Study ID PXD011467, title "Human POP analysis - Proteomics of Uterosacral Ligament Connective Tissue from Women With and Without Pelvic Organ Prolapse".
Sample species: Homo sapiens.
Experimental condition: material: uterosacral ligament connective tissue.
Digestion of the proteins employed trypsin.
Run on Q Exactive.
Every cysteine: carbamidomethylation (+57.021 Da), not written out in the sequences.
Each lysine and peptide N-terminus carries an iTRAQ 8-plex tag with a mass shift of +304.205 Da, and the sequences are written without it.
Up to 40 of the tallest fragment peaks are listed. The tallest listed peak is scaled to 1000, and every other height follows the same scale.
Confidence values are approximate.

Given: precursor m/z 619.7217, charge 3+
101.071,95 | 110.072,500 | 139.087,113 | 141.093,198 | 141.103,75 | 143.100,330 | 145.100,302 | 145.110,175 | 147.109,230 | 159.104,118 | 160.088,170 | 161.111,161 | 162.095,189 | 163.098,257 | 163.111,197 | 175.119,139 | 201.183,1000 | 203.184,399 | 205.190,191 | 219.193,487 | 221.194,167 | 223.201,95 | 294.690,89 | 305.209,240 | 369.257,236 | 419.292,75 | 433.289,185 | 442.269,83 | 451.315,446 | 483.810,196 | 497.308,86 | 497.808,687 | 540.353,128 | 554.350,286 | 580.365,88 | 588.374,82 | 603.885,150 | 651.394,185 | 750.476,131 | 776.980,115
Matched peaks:
451.315 y_1
580.365 y_2
651.394 y_3
750.476 y_4
369.257 b_1++
433.289 b_2++
497.808 b_3++
554.350 b_4++
603.885 b_5++
101.071 imm(Q)
305.209 whole tag
Top candidate: KQEIVAEK (0.99)
Error: -3.6 ppm
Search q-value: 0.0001
Neutral mass: 1856.143 Da